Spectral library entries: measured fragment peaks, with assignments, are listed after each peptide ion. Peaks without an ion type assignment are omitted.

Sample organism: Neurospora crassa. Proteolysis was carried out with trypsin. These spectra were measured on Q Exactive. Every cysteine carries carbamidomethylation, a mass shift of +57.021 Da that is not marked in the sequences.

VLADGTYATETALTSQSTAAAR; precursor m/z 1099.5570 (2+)
136.076 15 immonium Y
175.119 56 y1
185.165 48 a2
213.160 41 b2
317.193 13 y3
388.231 8 y4
576.308 18 y6
791.400 70 b8
892.450 100 b9
1005.527 47 y10
1076.563 65 y11
1177.623 64 y12
1306.642 33 b13
1407.723 52 b14
1478.717 35 y15
1641.784 12 y16
Certainty: 99%